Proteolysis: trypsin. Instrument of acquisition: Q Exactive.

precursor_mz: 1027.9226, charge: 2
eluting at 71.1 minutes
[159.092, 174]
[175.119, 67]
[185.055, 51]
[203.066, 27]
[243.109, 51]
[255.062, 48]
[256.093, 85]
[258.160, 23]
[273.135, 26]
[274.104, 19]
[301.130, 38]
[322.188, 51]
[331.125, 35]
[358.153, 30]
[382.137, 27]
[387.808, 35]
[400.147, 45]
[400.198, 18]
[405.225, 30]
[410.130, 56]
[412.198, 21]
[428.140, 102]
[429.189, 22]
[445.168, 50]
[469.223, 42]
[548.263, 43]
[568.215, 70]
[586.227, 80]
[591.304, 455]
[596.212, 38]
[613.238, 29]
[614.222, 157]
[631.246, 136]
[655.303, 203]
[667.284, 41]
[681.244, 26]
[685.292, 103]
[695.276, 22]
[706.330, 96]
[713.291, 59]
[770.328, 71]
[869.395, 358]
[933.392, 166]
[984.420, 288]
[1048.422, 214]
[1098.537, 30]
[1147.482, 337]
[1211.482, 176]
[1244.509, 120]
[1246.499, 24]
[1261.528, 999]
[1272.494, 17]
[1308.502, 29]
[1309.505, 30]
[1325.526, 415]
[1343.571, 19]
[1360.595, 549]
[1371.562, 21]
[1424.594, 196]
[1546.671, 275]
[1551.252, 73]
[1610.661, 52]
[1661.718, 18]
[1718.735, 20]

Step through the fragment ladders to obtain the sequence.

The precursor sits at m/z 1027.9226 with charge 2+, so the neutral mass is 2053.831 Da.

y-ion ladder, read starting at the C-terminus, from H2O plus a proton (19.018):
y1 175.119: +156.101 = R
y2 322.188: +147.069 = F
y3 469.223: +147.035 = M(+15.99)
y4 655.303: +186.080 = W
y5 770.328: +115.025 = D
y6 933.392: +163.064 = Y
y7 1048.422: +115.030 = D
y8 1211.482: +163.060 = Y
y9 1325.526: +114.044 = N
y10 1424.594: +99.068 = V
y11 1610.661: +186.067 = W
Difference between MH+ and the last y ion: 444.18 = a gap, left open

The b series is read from the N-terminus and starts from a proton (1.007):
b2 203.066: +202.059 = a mass that would fit A + M, or D + S
b3 274.104: +71.038 = A
b4 331.125: +57.021 = G
b5 445.168: +114.043 = N
b6 631.246: +186.078 = W

Result: <gap 202.059>AGNWVNYDYDWM[Oxidation]FR, incomplete where a mass is shown.

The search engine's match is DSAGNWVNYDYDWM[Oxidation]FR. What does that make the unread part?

DS weighs 202.059, for the gap of 202.059.
The peptide's calculated mass is 2053.826 Da.

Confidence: very strong
Annotation: Imm-W 159.092, y1 175.119, b2-18 185.055, b2 203.066, internal-AGN 243.109, b3-18 256.093, b3 274.104, y2 322.188, b4 331.125, internal-GNW 358.153, internal-NWV 400.198, y3-64 405.225, b5-17 428.140, internal-AGNW 429.189, b5 445.168, y3 469.223, y4-64 591.304, b6-18 613.238, b6-17 614.222, b6 631.246, y4 655.303, y5-64 706.330, b7-17 713.291, y5 770.328, y6-64 869.395, y6 933.392, y7-64 984.420, y7 1048.422, y8-64 1147.482, y8 1211.482, y9-64 1261.528, y9-17 1308.502, y9-17 isotope 1309.505, y9 1325.526, y10-64 1360.595, y10 1424.594, y11-64 1546.671, y11 1610.661